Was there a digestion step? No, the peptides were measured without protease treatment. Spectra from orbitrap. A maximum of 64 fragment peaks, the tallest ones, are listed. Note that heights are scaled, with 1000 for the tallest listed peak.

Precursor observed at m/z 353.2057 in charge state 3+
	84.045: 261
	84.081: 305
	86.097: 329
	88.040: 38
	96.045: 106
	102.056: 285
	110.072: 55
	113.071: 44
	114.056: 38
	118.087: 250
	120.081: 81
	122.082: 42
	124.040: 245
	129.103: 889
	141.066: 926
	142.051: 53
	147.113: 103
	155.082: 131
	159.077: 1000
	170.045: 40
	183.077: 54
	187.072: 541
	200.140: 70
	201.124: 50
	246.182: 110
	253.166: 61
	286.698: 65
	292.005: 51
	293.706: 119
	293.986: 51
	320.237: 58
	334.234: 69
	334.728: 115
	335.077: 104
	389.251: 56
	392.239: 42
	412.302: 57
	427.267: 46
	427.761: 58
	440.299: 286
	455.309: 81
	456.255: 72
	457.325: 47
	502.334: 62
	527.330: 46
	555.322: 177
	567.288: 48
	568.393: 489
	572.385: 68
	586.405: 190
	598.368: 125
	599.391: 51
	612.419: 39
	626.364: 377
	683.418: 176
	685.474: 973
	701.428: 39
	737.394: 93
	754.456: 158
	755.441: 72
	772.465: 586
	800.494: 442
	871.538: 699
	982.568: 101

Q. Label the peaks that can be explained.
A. 118.087 (y1); 246.182 (y2); 572.385 (y5); 286.698 (y5^2); 685.474 (y6); 800.494 (y7); 871.538 (y8); 187.072 (b2); 334.728 (y6-17^2); 392.239 (y7-17^2); 427.267 (y8-18^2); 427.761 (y8-17^2); 982.568 (y9-18); 159.077 (a2); 440.299 (int. IRVA); 455.309 (int. RVAK); 456.255 (int. ADIR); 84.045 (immonium E-18); 84.081 (immonium K-17); 86.097 (immonium L/I); 88.040 (immonium D); 102.056 (immonium E)

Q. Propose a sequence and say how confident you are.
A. GEADIRVAKV (near certain)